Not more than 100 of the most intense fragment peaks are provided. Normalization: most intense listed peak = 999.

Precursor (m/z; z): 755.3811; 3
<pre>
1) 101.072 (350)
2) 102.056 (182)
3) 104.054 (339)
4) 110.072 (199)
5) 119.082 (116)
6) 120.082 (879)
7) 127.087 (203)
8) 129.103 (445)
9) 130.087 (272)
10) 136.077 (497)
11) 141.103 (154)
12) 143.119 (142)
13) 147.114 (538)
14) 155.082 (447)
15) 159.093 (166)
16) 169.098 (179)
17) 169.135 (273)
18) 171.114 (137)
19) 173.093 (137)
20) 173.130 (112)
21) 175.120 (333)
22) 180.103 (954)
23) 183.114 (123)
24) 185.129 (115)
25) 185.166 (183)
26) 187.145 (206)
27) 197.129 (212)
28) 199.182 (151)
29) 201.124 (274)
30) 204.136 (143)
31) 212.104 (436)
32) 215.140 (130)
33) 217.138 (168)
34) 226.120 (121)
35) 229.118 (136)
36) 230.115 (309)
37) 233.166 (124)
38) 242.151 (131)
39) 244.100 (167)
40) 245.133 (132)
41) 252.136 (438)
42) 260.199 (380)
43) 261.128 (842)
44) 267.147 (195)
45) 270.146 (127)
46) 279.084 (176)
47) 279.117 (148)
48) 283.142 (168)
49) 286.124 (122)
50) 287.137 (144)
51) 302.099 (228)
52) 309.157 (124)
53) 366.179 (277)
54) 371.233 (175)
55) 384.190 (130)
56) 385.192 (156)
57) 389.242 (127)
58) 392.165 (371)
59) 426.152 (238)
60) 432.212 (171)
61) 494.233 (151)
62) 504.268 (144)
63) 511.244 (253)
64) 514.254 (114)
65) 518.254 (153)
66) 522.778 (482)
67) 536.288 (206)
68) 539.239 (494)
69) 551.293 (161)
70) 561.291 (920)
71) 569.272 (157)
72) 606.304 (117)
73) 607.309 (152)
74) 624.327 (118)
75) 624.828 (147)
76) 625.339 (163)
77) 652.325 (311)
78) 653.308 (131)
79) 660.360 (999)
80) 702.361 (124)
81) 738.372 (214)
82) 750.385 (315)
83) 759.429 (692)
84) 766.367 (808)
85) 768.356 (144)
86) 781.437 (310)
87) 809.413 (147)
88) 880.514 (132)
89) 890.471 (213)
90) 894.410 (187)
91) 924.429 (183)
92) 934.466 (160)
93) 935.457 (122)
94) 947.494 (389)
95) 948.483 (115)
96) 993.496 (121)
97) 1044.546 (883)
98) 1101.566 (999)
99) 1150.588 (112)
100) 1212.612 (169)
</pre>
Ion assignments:
101.072 → Q immonium
102.056 → E immonium
104.054 → M immonium
120.082 → F immonium
127.087 → internal-GP-CO
129.103 → y1-H2O
130.087 → y1-NH3
141.103 → internal-PA-CO
143.119 → internal-IG-CO
147.114 → y1
155.082 → internal-GP
169.098 → internal-PA
171.114 → internal-IG
173.093 → internal-AT
197.129 → b2-CH4SO
212.104 → internal-GGP
226.120 → internal-GPA
230.115 → internal-TQ
252.136 → internal-PAT-H2O
260.199 → y2
261.128 → b2
270.146 → internal-PAT
279.084 → internal-M[Oxidation]M
279.117 → internal-MF
283.142 → internal-QGP
286.124 → internal-PGM
287.137 → internal-TQG
302.099 → internal-GDE
371.233 → y3-H2O
384.190 → internal-TQGP
385.192 → internal-PGMV
389.242 → y3
392.165 → b3
426.152 → internal-M[Oxidation]MF
504.268 → y4
511.244 → a4
522.778 → y10 2+
539.239 → b4
551.293 → y11 2+
561.291 → y5
624.327 → a5
652.325 → b5
660.360 → y6
738.372 → a7
759.429 → y7
766.367 → b7
890.471 → y8
934.466 → b9
947.494 → y9
993.496 → y20-H2O 2+
1044.546 → y10
1101.566 → y11
Peptide: IM[Oxidation]MFIGGPATQGPGMVVGDELK
Assignment confidence: probable
Lower-ranked matches: IMM[Oxidation]FIGGPATQGPGMVVGDELK - unlikely
The site of the modification is ambiguous.
PTMs: oxidation on M2
Elemental formula: C99H162N24O30S3
Calculated mass: 2263.1051 Da
Precursor error: +7.2 ppm
From protein: Protein transport protein Sec23A (SEC23A, Q15436)
Organism: Homo sapiens
Observed mass: 2263.121 Da
Order not shown by the fragments: I1-M2, P8-A9, T10-Q11

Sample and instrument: The origin of the sample is Homo sapiens. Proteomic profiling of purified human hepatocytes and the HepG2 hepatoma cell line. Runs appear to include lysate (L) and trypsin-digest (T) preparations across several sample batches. Proteins were subjected to digestion with trypsin. The experiment used HCD for fragmentation.